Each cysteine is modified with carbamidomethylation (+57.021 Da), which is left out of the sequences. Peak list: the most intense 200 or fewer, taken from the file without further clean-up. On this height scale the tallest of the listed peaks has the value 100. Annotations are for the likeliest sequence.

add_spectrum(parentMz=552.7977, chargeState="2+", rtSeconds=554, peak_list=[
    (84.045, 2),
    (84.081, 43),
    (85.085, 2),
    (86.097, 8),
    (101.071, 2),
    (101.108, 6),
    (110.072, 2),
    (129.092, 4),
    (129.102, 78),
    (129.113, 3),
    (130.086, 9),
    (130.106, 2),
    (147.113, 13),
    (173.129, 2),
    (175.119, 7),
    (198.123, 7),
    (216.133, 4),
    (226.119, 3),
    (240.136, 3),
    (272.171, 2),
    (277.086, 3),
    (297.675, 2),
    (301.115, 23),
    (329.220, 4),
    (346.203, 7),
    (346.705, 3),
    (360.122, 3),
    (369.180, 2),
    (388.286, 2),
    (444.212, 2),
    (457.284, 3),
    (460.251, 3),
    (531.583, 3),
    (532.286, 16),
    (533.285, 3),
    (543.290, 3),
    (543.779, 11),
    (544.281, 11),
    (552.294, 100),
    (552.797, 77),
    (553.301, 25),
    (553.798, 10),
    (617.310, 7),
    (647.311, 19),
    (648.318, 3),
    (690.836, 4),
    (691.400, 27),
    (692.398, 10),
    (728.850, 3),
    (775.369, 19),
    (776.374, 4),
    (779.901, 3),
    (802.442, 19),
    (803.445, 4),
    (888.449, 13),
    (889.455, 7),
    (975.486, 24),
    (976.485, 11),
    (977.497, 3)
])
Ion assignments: 175.119: y1 +R; 272.171: y2 +P; 457.284: y4 +GK; 297.675: y5^2+ +H; 691.400: y6 +P; 346.203: y6^2+; 460.251: y8^2+ +DI; 301.115: b3 +AND; 552.797: parent^2+; 84.081: imm. K-17; 86.097: imm. L/I; 101.108: imm. K; 110.072: imm. H; 129.113: imm. R; 85.085: imm. K-17 iso1; 346.705: y6^2+ iso1; 553.301: parent^2+ iso1; 553.798: parent^2+ iso2; 692.398: y6 iso1
Possible peptides:
#1 ANDIPHGKPR - 0.99
Formula: C47H77N17O14 | Mass error: -2.5 ppm | Bonds covered: 7 of 9 | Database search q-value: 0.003 | From protein: La-related protein 7 (A0A7M7Q8C8) | Protein positions: 42-51 | Precursor neutral mass: 1103.581 Da

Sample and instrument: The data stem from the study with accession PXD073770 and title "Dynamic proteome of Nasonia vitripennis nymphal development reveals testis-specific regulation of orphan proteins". The sample originates from Nasonia vitripennis. Digestion enzyme: trypsin. Recorded on Q Exactive HF.